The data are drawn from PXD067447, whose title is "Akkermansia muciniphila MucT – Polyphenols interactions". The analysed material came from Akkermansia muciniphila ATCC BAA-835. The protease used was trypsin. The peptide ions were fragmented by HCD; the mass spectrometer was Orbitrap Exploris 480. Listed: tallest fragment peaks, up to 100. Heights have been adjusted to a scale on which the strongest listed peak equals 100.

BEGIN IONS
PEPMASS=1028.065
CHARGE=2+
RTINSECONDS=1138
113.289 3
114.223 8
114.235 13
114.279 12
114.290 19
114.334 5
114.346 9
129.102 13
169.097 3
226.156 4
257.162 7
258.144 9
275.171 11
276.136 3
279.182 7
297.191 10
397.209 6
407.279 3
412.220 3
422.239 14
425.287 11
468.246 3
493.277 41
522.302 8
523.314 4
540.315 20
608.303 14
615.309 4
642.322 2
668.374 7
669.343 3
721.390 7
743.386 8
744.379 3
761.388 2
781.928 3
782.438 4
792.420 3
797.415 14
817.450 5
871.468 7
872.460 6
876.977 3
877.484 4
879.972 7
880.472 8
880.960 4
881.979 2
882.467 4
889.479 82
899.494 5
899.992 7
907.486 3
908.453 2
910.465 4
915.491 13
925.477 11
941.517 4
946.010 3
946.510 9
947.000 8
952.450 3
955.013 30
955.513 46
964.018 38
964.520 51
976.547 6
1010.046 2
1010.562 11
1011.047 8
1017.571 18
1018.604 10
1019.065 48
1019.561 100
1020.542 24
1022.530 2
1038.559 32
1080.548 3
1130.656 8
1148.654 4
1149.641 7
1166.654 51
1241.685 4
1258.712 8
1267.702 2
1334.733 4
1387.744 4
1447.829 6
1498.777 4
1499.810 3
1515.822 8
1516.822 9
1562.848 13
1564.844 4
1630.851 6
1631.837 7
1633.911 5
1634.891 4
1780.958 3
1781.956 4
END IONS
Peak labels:
ion	m/z
y2 +QK	275.17
y3 +F	422.24
y4 +A	493.28
y5 +D	608.30
y6 +L	721.39
y7 +A	792.42
y8 +P	889.48
y9 +K	1017.57
y10 +L	1130.66
y11 +Q	1258.71
y13 +QE	1515.82
y14 +D	1630.85
y15²⁺ +K	879.97
y16²⁺ +A	915.49
y17²⁺ +P	964.02
b2 +KP	226.16
b3 +A	297.19
b4 +K	425.29
b5 +D	540.32
b6 +Q	668.37
b7 +E	797.42
b8 +Q	925.48
b9 +L	1038.56
b10 +K	1166.65
b12 +PA	1334.73
b13 +L	1447.83
b14 +D	1562.85
b14²⁺	781.93
b15²⁺ +A	817.45
b16 +F	1780.96
b17²⁺ +Q	955.01
y1-H2O	129.10
y2-H2O	257.16
y2-NH3	258.14
y8-H2O	871.47
y8-NH3	872.46
y11-NH3	1241.69
y13-NH3	1498.78
y17-NH3²⁺	955.51
b3-H2O	279.18
b4-H2O	407.28
b5-H2O	522.30
b8-NH3	908.45
b9-H2O	1020.54
b10-H2O	1148.65
b16-H2O²⁺	881.98
b16-NH3²⁺	882.47
b17-H2O²⁺	946.01
a9	1010.56
precursor-H2O²⁺	1019.07
precursor-NH3²⁺	1019.56
int PA	169.10
int FQ	276.14
int PALD	397.21
int PAKD	412.22
int PALDA	468.25
y15²⁺ 13C	880.47
y17²⁺ 13C	964.52
y13 13C	1516.82
b16 13C	1781.96
Suggested sequence: KPAKDQEQLKPALDAFQK (very high)
Modified residues: none
Calculated monoisotopic mass: 2054.1160 Da
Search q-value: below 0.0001
Protein match: Peptidyl-prolyl cis-trans isomerase (Amuc_1282, B2URM2)
Position in protein: 91-108
Taxon: Akkermansia muciniphila
Order not shown by the fragments: none
Another precursor seems to contribute: NKAEQAFYKPGEAVTFKK, 2+, precursor 1028.55. Ions: b6 642.32, b8 952.45, y9 976.55, b9 1080.55, y11 1267.70